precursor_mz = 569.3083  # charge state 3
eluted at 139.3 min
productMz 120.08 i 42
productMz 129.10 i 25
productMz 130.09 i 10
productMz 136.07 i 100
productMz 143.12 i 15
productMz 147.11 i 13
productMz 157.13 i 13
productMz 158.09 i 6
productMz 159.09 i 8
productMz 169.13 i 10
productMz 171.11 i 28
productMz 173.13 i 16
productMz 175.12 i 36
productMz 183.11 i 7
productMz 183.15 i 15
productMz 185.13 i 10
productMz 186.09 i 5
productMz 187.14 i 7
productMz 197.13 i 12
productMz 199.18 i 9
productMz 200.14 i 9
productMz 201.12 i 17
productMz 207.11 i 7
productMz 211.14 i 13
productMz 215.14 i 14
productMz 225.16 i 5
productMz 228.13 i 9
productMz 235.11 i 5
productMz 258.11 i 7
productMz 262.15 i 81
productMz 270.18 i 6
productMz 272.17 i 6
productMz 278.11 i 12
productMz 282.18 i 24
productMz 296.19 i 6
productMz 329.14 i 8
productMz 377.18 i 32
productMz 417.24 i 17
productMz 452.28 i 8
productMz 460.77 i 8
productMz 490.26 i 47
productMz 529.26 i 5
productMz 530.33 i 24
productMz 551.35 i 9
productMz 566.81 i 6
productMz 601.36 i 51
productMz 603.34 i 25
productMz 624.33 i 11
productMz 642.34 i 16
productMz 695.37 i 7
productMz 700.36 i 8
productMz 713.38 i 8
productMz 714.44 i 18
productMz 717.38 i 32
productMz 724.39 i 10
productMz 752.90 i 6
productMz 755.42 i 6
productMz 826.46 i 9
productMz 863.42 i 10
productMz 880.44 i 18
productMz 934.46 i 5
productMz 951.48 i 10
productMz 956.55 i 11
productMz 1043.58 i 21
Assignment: ITVQEALAYNLIDSR (prob. 0.99)
Chemical formula: C75H124N20O25
Explained intensity: 58%
Species: Sparus aurata
Precursor neutral mass: 1704.903 Da
Residues whose order the peaks leave open: I1-T2, V3-A6
Peak annotations:
136.07  imm(Y)
157.13  AL-CO internal
158.09  y(1)-NH3
173.13  TV-CO internal
175.12  y(1)
183.11  TV-H2O internal
185.13  AL internal
187.14  a(2)
197.13  b(2)-H2O
200.14  VQ-CO internal
201.12  TV internal
207.11  AY-CO internal
215.14  b(2)
228.13  VQ internal
235.11  AY internal
258.11  QE internal
262.15  y(2)
278.11  YN internal
296.19  b(3)-H2O
329.14  QEA internal
377.18  y(3)
490.26  y(4)
603.34  y(5)
624.33  b(6)-H2O
642.34  b(6)
700.36  y(6)-NH3
717.38  y(6)
755.42  b(7)
826.46  b(8)
863.42  y(7)-NH3
880.44  y(7)
934.46  y(8)-NH3
951.48  y(8)

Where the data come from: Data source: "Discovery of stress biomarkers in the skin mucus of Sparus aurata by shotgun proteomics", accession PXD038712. The sample originates from Sparus aurata. Sample details: material: skin mucus; treatment: hypoxia. The protease used was trypsin. Data were collected on Q Exactive.